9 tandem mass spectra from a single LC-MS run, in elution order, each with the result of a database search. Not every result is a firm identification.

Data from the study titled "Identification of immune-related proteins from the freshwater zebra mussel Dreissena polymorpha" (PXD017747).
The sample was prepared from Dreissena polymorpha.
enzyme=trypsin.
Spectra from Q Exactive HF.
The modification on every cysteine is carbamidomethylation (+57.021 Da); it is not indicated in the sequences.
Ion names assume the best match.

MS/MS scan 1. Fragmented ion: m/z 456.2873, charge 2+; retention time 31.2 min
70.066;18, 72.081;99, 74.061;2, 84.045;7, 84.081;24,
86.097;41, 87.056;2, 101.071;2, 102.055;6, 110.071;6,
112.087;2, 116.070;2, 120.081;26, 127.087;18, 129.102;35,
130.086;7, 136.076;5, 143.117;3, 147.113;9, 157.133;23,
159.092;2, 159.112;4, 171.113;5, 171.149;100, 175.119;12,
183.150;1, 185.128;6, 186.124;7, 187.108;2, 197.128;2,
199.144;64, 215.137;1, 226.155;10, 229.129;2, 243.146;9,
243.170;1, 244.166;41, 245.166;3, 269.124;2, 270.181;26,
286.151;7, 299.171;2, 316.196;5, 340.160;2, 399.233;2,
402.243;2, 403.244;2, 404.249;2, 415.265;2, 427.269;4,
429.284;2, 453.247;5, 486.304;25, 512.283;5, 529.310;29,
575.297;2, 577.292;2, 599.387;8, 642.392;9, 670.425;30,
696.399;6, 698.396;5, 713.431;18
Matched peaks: 171.149 a2 | 72.081 imm(V) | 199.144 b2 | 244.166 y2 | 86.097 imm(L/I) | 129.102 y1-H2O | 529.310 y5 | 270.181 b3 | 84.081 imm(K-NH3) | 157.133 AI-CO internal | 713.431 y7 | 70.066 imm(P) | 226.155 y2-H2O | 147.113 y1 | 642.392 y6 | 130.086 y1-NH3 | 286.151 GGK[Carbamyl] internal | 696.399 y7-NH3 | 185.128 AI internal | 171.113 VA internal | 512.283 y5-NH3 | 143.117 VA-CO internal | 399.233 IGGK[Carbamyl] internal | 299.171 AIGG internal | 415.265 y3 | 229.129 GK[Carbamyl] internal
Interpretation: VVAIGGK[Carbamyl]PK
Conf.: strong
Modifications: carbamylation on K7
Theoretical neutral mass: 910.5600 Da
Backbone bonds with an ion: 6 of 8
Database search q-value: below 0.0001
Precursor neutral mass: 910.560 Da
Residues the ladder does not order: none

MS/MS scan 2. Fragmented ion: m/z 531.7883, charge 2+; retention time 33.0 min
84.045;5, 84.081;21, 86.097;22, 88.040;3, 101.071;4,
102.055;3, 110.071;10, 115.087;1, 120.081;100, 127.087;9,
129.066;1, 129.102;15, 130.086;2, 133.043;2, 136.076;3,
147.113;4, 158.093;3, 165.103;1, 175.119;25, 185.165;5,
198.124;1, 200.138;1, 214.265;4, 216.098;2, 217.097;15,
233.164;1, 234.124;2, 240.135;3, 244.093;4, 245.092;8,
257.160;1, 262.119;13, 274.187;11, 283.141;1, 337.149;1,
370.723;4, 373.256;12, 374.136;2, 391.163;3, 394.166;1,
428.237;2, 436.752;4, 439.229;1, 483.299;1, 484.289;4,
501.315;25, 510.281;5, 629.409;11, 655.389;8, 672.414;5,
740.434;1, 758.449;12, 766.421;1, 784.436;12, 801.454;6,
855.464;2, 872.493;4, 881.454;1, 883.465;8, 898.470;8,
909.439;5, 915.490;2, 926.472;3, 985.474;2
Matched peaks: 120.081 imm(F) | 175.119 y1 | 501.315 y4 | 262.119 b2 | 373.256 y3 | 784.436 y6-NH3 | 274.187 y2 | 245.092 b2-NH3 | 898.470 y7-NH3 | 655.389 y5-NH3 | 801.454 y6 | 84.045 imm(E-H2O) | 672.414 y5 | 484.289 y4-NH3 | 101.071 imm(Q) | 244.093 NE internal | 391.163 b3 | 102.055 imm(E) | 158.093 y1-NH3 | 234.124 a2 | 374.136 b3-NH3 | 216.098 NE-CO internal | 257.160 y2-NH3 | 337.149 b5-NH3(2+)
Interpretation: FNEK[Carbamyl]QVVR
Conf.: strong
Modifications: carbamylation on K4
Theoretical neutral mass: 1061.5618 Da
Backbone bonds with an ion: 6 of 7
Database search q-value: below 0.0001
Precursor neutral mass: 1061.562 Da
Residues the ladder does not order: F1-N2

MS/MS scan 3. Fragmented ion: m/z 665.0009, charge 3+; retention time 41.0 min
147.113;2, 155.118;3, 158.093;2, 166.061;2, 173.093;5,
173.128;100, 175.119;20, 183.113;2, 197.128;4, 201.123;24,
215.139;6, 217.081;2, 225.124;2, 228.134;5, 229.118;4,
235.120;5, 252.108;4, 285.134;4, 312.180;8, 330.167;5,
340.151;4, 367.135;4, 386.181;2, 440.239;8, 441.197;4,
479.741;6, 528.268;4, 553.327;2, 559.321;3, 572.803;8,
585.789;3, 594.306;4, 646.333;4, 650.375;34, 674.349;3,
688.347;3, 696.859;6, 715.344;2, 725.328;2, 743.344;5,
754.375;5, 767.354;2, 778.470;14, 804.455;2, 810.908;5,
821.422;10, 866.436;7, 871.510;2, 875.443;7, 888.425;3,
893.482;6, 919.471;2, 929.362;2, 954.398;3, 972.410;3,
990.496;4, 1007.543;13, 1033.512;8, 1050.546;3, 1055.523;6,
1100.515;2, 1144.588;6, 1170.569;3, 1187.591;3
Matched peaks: none made
Interpretation: unknown
Precursor neutral mass: 1991.981 Da

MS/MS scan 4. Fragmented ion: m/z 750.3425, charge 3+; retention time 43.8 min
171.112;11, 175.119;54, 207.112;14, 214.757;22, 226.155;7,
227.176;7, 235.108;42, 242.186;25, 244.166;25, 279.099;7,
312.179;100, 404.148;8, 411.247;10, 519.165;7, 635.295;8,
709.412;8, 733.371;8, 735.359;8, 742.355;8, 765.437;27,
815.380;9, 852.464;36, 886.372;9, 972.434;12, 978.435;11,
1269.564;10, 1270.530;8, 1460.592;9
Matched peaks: 312.179 y2 | 175.119 y1 | 235.108 b2 | 242.186 LK internal | 207.112 a2 | 978.435 b8 | 1269.564 b11 | 886.372 y14(2+) | 635.295 b11(2+) | 226.155 KP internal
Interpretation: YALKPMNCPGHCLMFDHR with an M+2 precursor
Conf.: strong
Modifications: only the fixed ones
Theoretical neutral mass: 2246.0006 Da
Backbone bonds with an ion: 6 of 17
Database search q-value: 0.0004
Precursor neutral mass: 2248.006 Da (M+2 peak)
Residues the ladder does not order: Y1-A2, L3-K4, P5-C8, P9-H11, C12-D16

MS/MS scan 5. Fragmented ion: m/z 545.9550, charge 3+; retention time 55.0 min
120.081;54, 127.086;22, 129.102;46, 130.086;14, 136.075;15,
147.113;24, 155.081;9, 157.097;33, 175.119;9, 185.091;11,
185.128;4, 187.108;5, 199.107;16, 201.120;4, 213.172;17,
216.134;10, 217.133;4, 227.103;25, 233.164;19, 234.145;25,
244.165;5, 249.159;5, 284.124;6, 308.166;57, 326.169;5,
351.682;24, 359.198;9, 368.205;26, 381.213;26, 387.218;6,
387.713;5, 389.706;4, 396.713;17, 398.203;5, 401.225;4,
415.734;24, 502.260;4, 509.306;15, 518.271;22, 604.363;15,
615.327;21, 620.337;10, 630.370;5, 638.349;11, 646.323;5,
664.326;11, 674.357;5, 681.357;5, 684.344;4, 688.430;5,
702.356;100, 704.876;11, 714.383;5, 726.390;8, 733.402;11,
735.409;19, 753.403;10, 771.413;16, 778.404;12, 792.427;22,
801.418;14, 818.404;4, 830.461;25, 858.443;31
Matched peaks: 702.356 b6 | 120.081 imm(F) | 129.102 y1-H2O | 157.097 a2 | 858.443 b8 | 381.213 y3 | 234.145 y2 | 227.103 PE internal | 147.113 y1 | 351.682 b6(2+) | 518.271 FRVD internal | 127.086 GP-CO internal | 615.327 PFRVD internal | 199.107 PE-CO internal | 130.086 y1-NH3 | 801.418 b7 | 778.404 y6 | 185.091 b2 | 664.326 y5-NH3 | 216.134 y2-H2O | 155.081 GP internal | 726.390 y12(2+) | 284.124 GPE internal | 398.203 PEK[Carbamyl] internal | 674.357 a6 | 681.357 y5 | 684.344 b6-H2O | 818.404 y7-NH3 | 389.706 y6(2+)
Interpretation: SPFRVDVGPEK[Carbamyl]FSK
Conf.: weak
Precursor neutral mass: 1634.843 Da

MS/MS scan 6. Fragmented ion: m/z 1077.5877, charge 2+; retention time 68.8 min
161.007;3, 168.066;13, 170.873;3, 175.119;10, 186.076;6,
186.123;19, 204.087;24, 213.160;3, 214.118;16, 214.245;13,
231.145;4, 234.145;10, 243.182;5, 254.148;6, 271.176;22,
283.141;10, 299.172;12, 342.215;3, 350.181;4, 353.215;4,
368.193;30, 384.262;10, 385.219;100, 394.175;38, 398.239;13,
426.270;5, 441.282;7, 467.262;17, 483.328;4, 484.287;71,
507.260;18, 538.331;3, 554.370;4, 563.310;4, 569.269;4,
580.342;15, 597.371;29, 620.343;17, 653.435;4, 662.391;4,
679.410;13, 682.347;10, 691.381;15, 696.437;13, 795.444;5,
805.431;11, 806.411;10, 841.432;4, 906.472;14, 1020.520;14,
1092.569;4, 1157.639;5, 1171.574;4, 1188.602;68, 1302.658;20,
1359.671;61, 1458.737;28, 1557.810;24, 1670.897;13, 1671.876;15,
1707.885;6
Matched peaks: 385.219 b3 | 484.287 b4 | 1188.602 y11 | 1359.671 y13 | 394.175 y3 | 368.193 b3-NH3 | 597.371 b5 | 1458.737 y14 | 1557.810 y15 | 271.176 VK[Carbamyl] internal | 1302.658 y12 | 186.123 a2 | 507.260 y4 | 620.343 y5 | 467.262 b4-NH3 | 214.118 b2 | 580.342 b5-NH3 | 691.381 y6 | 906.472 y8 | 1020.520 y9 | 679.410 b6-NH3 | 1670.897 y16 | 696.437 b6 | 299.172 NAL internal | 234.145 y2 | 283.141 NPA internal | 384.262 K[Carbamyl]VI internal | 243.182 VK[Carbamyl]-CO internal | 1171.574 y11-NH3 | 483.328 VK[Carbamyl]VI internal | 569.269 PANTNA internal | 213.160 VI internal
Interpretation: NVK[Carbamyl]VIVVGNPANTNALICSK
Conf.: strong
Modifications: carbamylation on K3
Theoretical neutral mass: 2153.1627 Da
Backbone bonds with an ion: 15 of 19
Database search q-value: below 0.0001
Precursor neutral mass: 2153.161 Da
Residues the ladder does not order: N1-V2, P10-A11, T13-N14, S19-K20

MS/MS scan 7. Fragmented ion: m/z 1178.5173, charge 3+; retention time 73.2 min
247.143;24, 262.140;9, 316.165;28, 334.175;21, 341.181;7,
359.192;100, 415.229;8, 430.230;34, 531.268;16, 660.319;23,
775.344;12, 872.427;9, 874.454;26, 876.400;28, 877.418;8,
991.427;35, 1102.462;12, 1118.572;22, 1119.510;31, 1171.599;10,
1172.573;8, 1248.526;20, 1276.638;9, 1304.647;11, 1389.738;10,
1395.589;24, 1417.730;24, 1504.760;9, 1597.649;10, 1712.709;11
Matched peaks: 359.192 y3 | 991.427 y9 | 430.230 y4 | 316.165 b3-H2O | 876.400 y8 | 874.454 b8 | 247.143 b2 | 1395.589 y12 | 1417.730 b12 | 660.319 y6 | 1118.572 b10 | 334.175 b3 | 1248.526 y11 | 531.268 y5 | 1102.462 y10-NH3 | 775.344 y7 | 1712.709 y15 | 1304.647 b11 | 1597.649 y14 | 1389.738 a12 | 262.140 y2 | 1504.760 b13 | 415.229 b4-H2O | 341.181 y3-H2O
Interpretation: FVSVNGNRPFWLSGGSDDSDFEQDTDETAPDK with an M+1 precursor
Conf.: very strong
Modifications: none
Theoretical neutral mass: 3531.5339 Da
Backbone bonds with an ion: 19 of 31
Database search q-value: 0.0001
Precursor neutral mass: 3532.530 Da (M+1 peak)
Residues the ladder does not order: F1-V2, V4-R8, P9-F10, G14-D17, S19-D20, E22-Q23, D31-K32

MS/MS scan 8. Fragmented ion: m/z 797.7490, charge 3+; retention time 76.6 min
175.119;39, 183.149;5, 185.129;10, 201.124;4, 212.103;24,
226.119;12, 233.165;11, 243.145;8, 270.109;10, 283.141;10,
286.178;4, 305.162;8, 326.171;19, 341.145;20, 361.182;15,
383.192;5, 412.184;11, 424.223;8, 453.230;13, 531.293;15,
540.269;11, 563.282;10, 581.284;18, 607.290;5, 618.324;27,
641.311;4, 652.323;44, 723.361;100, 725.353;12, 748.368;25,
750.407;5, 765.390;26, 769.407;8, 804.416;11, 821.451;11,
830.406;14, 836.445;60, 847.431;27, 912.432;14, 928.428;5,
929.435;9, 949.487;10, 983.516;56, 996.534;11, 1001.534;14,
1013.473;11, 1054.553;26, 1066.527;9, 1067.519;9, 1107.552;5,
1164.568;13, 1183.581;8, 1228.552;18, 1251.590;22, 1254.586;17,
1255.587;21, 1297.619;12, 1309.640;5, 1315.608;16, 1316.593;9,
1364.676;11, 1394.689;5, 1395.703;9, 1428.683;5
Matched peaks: 723.361 y6 | 836.445 y7 | 983.516 y8 | 652.323 y5 | 175.119 y1 | 1054.553 y9 | 748.368 y13(2+) | 212.103 PN internal | 341.145 PNE internal | 326.171 PLD internal | 581.284 y4 | 453.230 y3 | 1297.619 y11 | 996.534 b9 | 412.184 PNEA internal | 540.269 PLDVD internal | 185.129 IA internal | 1395.703 y12+i | 243.145 NK internal | 305.162 y2-NH3 | 1183.581 y10 | 1394.689 y12 | 641.311 PLDVDT internal
Interpretation: INKPLDVDTPNEAFIAAQMFR with an M+1 precursor
Conf.: very strong
Modifications: none
Theoretical neutral mass: 2389.2100 Da
Backbone bonds with an ion: 12 of 20
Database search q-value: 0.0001
Precursor neutral mass: 2390.225 Da (M+1 peak)
Residues the ladder does not order: I1-D8, M19-F20

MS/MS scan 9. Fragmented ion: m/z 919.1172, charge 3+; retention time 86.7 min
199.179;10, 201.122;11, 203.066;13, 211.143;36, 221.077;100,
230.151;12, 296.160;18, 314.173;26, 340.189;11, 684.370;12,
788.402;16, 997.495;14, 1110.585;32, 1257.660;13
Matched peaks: 221.077 y2 | 211.143 PL internal | 1110.585 b11 | 314.173 LEA internal | 296.160 LEA-H2O internal | 997.495 b10 | 203.066 y2-H2O | 1257.660 b12 | 230.151 b2 | 340.189 PLE internal | 201.122 LS internal
Interpretation: TKPLEANEGGLFSGLSCLDSPLFVSD with an M+2 precursor
Conf.: weak
Precursor neutral mass: 2754.330 Da (M+2 peak)